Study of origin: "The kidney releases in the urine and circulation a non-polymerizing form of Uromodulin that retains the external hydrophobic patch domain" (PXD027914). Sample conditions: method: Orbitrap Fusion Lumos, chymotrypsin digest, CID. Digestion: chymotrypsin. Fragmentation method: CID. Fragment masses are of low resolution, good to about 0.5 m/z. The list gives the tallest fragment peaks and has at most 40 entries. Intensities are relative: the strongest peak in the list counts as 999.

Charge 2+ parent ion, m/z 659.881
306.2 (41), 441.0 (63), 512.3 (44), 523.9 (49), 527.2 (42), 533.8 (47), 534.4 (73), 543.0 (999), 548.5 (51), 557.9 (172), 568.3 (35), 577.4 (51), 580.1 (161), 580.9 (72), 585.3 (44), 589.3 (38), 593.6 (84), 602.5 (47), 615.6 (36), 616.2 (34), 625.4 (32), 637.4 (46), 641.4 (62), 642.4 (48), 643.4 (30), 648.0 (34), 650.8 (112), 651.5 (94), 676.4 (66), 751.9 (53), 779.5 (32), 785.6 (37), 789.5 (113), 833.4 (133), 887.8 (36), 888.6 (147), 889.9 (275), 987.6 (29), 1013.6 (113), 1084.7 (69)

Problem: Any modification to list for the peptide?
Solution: None to report.

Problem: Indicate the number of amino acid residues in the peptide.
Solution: 11 residues.

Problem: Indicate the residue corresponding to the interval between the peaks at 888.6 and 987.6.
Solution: For a gap of 99.0, the match is valine (V), with residue mass 99.1.

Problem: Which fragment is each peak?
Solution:
y9++	543.0
b10++	557.9
y7	888.6
b9	1013.6
y6	789.5
precursor-H2O++	650.8
y9	1084.7
y5	676.4
b5-H2O	512.3
y2	306.2
b6-H2O	625.4
b6	643.4
y8	987.6

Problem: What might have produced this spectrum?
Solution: SFPVVIKNKTW
Confidence in the match: very strong
Other contenders: none close

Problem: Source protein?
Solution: Malate dehydrogenase, cytoplasmic (MDH1, P40925), residues 287 to 297.

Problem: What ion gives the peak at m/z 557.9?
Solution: The m/z 557.9 peak is b10++, meaning the first 10 residues (SFPVVIKNKT), charge 2+.

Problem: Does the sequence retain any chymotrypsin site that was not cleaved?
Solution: Count: 0.